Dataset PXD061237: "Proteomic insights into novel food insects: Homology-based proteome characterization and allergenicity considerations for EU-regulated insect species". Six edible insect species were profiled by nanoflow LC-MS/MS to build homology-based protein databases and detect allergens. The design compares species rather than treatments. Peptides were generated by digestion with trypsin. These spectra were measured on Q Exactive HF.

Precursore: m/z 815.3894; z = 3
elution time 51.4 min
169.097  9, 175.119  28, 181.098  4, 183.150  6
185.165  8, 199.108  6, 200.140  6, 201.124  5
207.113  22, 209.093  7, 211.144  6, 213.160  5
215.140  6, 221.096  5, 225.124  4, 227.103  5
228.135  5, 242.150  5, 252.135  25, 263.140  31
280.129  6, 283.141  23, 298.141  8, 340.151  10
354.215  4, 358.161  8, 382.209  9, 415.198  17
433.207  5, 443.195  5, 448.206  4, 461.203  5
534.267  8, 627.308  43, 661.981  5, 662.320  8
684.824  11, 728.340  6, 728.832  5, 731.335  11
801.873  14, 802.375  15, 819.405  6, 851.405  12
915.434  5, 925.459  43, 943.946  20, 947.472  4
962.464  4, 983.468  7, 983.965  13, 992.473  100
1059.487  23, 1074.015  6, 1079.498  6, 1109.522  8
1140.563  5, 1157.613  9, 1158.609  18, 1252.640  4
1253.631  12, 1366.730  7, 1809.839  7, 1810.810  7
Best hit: EPAYPGQVFSDGRDPFFPFDR (confidence 0.99)
PTMs: none; Elemental formula: C114H154N28O33; Precursor mass error: +9.4 ppm; Intensity explained: 61%; Bond coverage: 13 of 20; Source protein: Juvenile hormone binding protein (Q94607); Residues: 618-638; Precursor neutral mass: 2443.146 Da; Residues whose order the peaks leave open: E1-P2, G12-D14, P15-F17, P18-D20
Labelled peaks:
- 175.119: y1
- 534.267: y4
- 925.459: y7
- 627.308: y10^2
- 684.824: y11^2
- 728.340: y12^2
- 801.873: y13^2
- 851.405: y14^2
- 915.434: y15^2
- 943.946: y16^2
- 992.473: y17^2
- 1074.015: y18^2
- 1109.522: y19^2
- 227.103: b2
- 298.141: b3
- 461.203: b4
- 983.468: y17-18^2
- 983.965: y17-17^2
- 209.093: b2-18
- 280.129: b3-18
- 443.195: b4-18
- 1059.487: b10-17
- 199.108: a2
- 433.207: a4
- 169.097: internal PA
- 200.140: internal QV-28
- 228.135: internal QV
- 283.141: internal PGQ
- 382.209: internal PGQV
- 802.375: y13^2 13C